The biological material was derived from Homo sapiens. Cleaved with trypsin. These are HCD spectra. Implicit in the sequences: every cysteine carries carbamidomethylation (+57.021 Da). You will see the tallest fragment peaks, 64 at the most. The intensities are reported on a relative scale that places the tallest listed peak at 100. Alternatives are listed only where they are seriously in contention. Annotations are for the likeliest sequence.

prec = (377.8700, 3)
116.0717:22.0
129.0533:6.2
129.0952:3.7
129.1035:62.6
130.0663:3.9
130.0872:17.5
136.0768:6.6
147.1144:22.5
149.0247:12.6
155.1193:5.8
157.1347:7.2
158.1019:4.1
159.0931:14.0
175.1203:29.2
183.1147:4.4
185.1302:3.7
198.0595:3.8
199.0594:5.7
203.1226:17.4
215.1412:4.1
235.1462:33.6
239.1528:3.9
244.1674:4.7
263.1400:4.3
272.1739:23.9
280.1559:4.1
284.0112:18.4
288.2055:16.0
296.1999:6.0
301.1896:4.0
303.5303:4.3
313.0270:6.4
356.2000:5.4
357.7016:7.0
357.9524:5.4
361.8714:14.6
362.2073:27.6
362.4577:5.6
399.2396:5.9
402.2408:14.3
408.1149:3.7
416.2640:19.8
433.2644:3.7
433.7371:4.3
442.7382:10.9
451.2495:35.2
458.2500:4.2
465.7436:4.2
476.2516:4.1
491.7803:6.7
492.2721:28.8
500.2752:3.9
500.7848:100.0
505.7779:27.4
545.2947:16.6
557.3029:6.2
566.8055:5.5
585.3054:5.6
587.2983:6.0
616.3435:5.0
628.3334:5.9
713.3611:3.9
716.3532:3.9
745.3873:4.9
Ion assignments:
y1 +R	175.1203
y2 +L	288.2055
y3 +Q	416.2640
y5 +AE	616.3435
y6 +E	745.3873
y7++ +R	451.2495
y8++ +V	500.7848
b5	587.2983
b6 +E	716.3532
y3-NH3	399.2396
y7-NH3++	442.7382
y8-H2O++	491.7803
y8-NH3++	492.2721
a2	203.1226
Assignment: MVREAEQLR (90%)
Mods: none
Formula: C46H82N16O15S
Precursor mass error: +1.4 ppm
Bonds covered: 8 of 8
Neutral mass: 1130.588 Da
Order taken from the database: none